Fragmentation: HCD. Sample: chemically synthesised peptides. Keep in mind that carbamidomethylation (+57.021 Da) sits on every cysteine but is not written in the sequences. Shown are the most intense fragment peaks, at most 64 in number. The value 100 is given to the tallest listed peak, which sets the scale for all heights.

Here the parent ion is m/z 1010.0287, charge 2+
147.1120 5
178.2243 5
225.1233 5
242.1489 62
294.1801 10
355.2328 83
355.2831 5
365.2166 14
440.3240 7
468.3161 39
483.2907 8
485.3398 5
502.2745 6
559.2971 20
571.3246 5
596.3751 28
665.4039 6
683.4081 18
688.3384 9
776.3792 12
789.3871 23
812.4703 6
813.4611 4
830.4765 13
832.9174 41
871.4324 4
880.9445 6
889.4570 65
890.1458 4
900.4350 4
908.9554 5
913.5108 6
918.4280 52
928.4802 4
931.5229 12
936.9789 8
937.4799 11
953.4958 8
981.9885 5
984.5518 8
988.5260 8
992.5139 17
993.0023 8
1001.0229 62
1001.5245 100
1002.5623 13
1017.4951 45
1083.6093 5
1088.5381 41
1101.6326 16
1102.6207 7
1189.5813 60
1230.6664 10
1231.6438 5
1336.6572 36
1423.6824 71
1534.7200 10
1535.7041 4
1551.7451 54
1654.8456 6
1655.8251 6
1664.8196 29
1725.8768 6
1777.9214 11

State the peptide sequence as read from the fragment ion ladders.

Converting the precursor at m/z 1010.0287 (2+) to neutral mass gives 2018.043 Da.

y ions in order from the C-terminus, measured from water plus a proton (19.018):
y1 147.1120: +128.0942 = K
y2 294.1801: +147.0681 = F
y3 365.2166: +71.0365 = A
y4 502.2745: +137.0579 = H
y5 559.2971: +57.0226 = G
y6 688.3384: +129.0413 = E
y7 789.3871: +101.0487 = T
y8 918.4280: +129.0409 = E
y9 1017.4951: +99.0671 = V
y10 1088.5381: +71.0430 = A
y11 1189.5813: +101.0432 = T
y12 1336.6572: +147.0759 = F
y13 1423.6824: +87.0252 = S
y14 1551.7451: +128.0627 = Q
y15 1664.8196: +113.0745 = L/I
y16 1777.9214: +113.1018 = L/I
End of the y ladder to MH+: 241.13 = a gap consistent with L/I + Q

b ions read from the N-terminal end; the starting point is a proton (1.007):
b2 242.1489: +241.1416 = a gap consistent with L/I + Q
b3 355.2328: +113.0839 = L/I
b4 468.3161: +113.0833 = L/I
b5 596.3751: +128.0590 = Q
b6 683.4081: +87.0330 = S
b7 830.4765: +147.0684 = F
b8 931.5229: +101.0464 = T
b9 1002.5623: +71.0394 = A
b10 1101.6326: +99.0703 = V
b11 1230.6664: +129.0338 = E
b 1654.8456: +424.1792 = a gap, left open
b 1725.8768: +71.0312 = A
Last b ion to whole peptide (MH+, less water): 275.16 = a gap consistent with F + K

So far the sequence reads [gap 241.1416]LLQSFTAVETEGHAFK, with masses in place of the unread parts. Read L as L or I.

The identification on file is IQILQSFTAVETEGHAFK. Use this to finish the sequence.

IQ weighs 241.143, for the gap of 241.1416.
Total: 2018.047 Da calculated, 2018.043 Da from the precursor.

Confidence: 99%
Peak assignments:
| m/z | ion |
|---|---|
| 147.11 | y1 |
| 225.12 | b2-NH3 |
| 242.15 | b2 |
| 294.18 | y2 |
| 355.23 | b3 |
| 365.22 | y3 |
| 440.32 | a4 |
| 468.32 | b4 |
| 483.29 | internal-QILQ |
| 502.27 | y4 |
| 559.30 | y5 |
| 596.38 | b5 |
| 665.40 | b6-H2O |
| 683.41 | b6 |
| 688.34 | y6 |
| 776.38 | y14++ |
| 789.39 | y7 |
| 812.47 | b7-H2O |
| 830.48 | b7 |
| 832.92 | y15++ |
| 880.94 | y16-NH3++ |
| 889.46 | y16++ |
| 913.51 | b8-H2O |
| 918.43 | y8 |
| 931.52 | b8 |
| 936.98 | b17++ |
| 937.48 | b17++ isotope |
| 953.50 | y17++ |
| 984.55 | b9-H2O |
| 1001.02 | prec-H2O++ |
| 1001.52 | prec-NH3++ |
| 1002.56 | b9 |
| 1017.50 | y9 |
| 1083.61 | b10-H2O |
| 1088.54 | y10 |
| 1101.63 | b10 |
| 1189.58 | y11 |
| 1230.67 | b11 |
| 1336.66 | y12 |
| 1423.68 | y13 |
| 1534.72 | y14-NH3 |
| 1551.75 | y14 |
| 1654.85 | b15 |
| 1664.82 | y15 |
| 1725.88 | b16 |
| 1777.92 | y16 |